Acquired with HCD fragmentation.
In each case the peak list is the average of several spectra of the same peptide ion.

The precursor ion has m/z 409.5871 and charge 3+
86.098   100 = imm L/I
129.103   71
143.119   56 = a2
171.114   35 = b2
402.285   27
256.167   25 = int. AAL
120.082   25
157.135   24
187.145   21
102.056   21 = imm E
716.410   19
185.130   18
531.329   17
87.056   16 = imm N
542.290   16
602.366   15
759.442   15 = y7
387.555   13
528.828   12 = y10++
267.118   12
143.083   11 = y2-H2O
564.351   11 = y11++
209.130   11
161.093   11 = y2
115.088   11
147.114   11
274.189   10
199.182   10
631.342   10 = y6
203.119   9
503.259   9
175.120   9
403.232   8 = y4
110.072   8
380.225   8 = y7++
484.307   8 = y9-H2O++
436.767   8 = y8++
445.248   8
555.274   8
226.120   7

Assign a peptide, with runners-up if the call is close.
VAALIKEVNKAA [firm, 99%]

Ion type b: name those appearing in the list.
b2.

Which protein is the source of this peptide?
Small ribosomal subunit protein bS16 (rpsP, P0A7T3), residues 71 to 82.

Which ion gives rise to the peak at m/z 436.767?
m/z 436.767, ion y8++, the last 8 residues (IKEVNKAA), charge 2+.

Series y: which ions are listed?
y2, y4, y6, y7, y8, y10 and y11.